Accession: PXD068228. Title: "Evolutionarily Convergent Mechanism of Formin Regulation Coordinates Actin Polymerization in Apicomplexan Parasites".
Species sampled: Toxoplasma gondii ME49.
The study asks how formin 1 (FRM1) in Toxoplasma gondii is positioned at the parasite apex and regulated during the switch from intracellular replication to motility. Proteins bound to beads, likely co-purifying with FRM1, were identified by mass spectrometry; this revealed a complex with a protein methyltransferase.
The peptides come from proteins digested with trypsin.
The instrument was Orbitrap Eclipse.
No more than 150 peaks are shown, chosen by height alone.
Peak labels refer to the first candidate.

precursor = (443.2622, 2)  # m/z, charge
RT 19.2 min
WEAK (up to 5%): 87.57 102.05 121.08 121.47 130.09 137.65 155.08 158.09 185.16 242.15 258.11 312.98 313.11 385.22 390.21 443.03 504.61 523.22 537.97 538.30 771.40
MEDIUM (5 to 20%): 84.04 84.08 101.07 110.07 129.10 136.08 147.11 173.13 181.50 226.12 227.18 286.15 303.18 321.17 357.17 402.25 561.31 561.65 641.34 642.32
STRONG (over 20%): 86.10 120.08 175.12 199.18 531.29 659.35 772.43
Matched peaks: 175.12 y1 +R; 303.18 y2 +Q; 402.25 y3 +V; 531.29 y4 +E; 659.35 y5 +Q; 772.43 y6 +L; 227.18 b2 +IL; 158.09 y1-NH3; 286.15 y2-NH3; 385.22 y3-NH3; 641.34 y5-H2O; 642.32 y5-NH3; 321.17 y5-H2O²⁺; 199.18 a2; 242.15 internal LQ; 258.11 internal QE; 84.04 imm. E-H2O; 86.10 imm. L/I; 101.07 imm. Q; 102.05 imm. E
Potential peptides:
1. ILQEVQR, probability 99%
Calculated monoisotopic mass: 884.5080 Da; Intensity explained: 71%; Backbone bonds with an ion: 6 of 6; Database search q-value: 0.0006; Precursor neutral mass: 884.510 Da; Order taken from the database: none